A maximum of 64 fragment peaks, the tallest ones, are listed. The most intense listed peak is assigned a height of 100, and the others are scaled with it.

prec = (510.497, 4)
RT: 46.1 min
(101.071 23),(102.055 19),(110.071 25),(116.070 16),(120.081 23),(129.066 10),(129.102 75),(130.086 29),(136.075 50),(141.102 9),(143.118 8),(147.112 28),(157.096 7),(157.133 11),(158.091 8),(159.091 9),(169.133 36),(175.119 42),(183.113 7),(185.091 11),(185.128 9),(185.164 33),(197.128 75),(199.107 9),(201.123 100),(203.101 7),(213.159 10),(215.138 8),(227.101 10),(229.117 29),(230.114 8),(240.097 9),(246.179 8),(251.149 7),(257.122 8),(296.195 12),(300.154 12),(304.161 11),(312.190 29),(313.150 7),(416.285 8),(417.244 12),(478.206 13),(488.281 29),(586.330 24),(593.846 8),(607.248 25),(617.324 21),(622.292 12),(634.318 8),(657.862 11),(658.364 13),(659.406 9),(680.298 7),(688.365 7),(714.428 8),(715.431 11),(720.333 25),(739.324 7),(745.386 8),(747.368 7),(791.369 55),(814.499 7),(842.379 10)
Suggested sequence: TTQQSPEDCDFKKDGLVK - 0.90
Share of listed intensity explained: 24%; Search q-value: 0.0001; From protein: Cathelicidin antimicrobial peptide (CAMP, P49913); Order not shown by the fragments: Q3-S5, P6-E7, D8-D10, F11-K12, K13-D14, G15-L16
What each peak is:
  129.10 y1-H2O
  130.09 y1-NH3
  312.19 y8(3+)
  147.11 y1
  120.08 imm F
  101.07 imm Q
  102.06 imm E
  185.09 b2-H2O
  659.41 y6
  634.32 y11(2+)
  416.29 y4
  246.18 y2
  203.10 b2
  747.37 y13(2+)
  313.15 b3-H2O

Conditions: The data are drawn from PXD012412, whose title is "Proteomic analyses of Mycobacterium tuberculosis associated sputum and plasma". Species in the dataset: Mycobacterium tuberculosis and Homo sapiens. Sample details: extract: FASP tryptic digest. Digestion of the proteins employed trypsin. The mass spectrometer used was Q Exactive, with HCD as the fragmentation method.